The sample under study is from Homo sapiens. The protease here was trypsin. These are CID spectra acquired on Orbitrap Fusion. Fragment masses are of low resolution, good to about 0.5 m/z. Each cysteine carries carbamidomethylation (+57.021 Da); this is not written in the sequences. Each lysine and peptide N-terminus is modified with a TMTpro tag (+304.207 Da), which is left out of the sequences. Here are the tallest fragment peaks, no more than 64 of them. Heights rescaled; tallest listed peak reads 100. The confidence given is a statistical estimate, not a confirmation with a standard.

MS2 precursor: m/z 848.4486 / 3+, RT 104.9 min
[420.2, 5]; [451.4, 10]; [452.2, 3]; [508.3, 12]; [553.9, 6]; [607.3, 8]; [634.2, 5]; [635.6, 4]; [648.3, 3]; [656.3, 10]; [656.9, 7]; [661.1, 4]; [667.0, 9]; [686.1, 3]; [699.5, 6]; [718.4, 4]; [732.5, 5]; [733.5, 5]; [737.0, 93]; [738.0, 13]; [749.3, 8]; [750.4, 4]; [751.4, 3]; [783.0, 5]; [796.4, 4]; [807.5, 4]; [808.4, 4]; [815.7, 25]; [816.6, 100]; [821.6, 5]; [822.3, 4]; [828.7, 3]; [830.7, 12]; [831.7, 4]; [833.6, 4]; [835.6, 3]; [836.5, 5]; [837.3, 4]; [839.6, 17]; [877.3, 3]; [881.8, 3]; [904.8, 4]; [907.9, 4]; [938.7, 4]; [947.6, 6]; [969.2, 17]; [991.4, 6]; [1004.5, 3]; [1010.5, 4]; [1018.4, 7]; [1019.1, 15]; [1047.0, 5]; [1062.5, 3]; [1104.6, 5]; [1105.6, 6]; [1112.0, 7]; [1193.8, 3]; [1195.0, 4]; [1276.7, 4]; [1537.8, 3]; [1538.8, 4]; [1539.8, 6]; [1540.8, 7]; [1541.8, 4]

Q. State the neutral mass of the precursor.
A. The neutral mass is 2542.324 Da, from (m/z − 1.00728) × 3.

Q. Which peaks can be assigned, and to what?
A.
451.4	y1+
452.2	y1+ 13C
508.3	y2+
607.3	y3+
656.3	b3-H2O+
667.0	b9++
718.4	y4-H2O+
732.5	b10++
783.0	b11++
969.2	b14++
991.4	b6+
1047.0	b16++
1062.5	y7-H2O+

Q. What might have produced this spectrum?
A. RVNDSDDLIMTENEVGK (confidence 0.99)

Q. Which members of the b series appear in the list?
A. b6, b9, b10, b11, b14 and b16.